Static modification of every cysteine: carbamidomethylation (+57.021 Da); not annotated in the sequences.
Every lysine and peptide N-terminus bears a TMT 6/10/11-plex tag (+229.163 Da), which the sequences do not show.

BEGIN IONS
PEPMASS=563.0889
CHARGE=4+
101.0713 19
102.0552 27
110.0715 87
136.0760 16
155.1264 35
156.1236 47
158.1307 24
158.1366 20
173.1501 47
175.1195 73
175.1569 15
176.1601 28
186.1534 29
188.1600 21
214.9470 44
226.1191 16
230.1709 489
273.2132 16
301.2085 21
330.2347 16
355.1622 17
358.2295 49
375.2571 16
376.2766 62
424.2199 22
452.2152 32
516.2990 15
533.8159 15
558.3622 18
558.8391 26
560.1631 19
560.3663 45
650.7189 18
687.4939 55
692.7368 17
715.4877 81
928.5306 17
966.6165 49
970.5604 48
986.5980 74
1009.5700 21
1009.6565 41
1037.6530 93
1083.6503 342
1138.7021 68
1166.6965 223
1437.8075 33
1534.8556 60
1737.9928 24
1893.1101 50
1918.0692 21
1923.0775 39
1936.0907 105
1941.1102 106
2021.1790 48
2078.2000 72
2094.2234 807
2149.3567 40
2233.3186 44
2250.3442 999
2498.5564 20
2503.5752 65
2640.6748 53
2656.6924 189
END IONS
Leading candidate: AGKPPGAEPPSAAAKGR
Certainty: firm
Mods: only the fixed ones | Molecular formula: C91[13C]12H172N25[15N]3O27 | Error: +0.2 ppm | Intensity explained: 36% | Bond coverage: 9 of 16 | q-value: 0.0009
Matched peaks:
175.1195	y_1
986.5980	y_8
1083.6503	y_9
1437.8075	y_13
1534.8556	y_14
301.2085	b_1
358.2295	b_2
715.4877	b_3
966.6165	b_6
1037.6530	b_7
1166.6965	b_8
533.8159	y_9-NH3 2+
273.2132	a_1
330.2347	a_2
687.4939	a_3
1009.6565	a_7
1138.7021	a_8
558.8391	precursor-NH3 4+
226.1191	internal PGA
355.1622	internal PGAE
424.2199	internal PPSAA
452.2152	internal PPGAE
102.0552	imm. E
230.1709	tag ion

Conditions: Taxon: Homo sapiens. Recorded for this sample: strain: iPSC line with NKX2-1 GFP and SFTPC tdTomato reporters; material: iPSC-derived alveolar epithelial type 2 cells; genotype: doxycycline-inducible KRAS G12D in AAVS1; extract: whole proteome; tmt mix: doxycycline vs vehicle. Proteins were proteolysed with trypsin. Mass spectrometer: Q Exactive HF-X. Peaks come from MaxQuant's processed lists, in which most multiply charged fragments are given as 1+.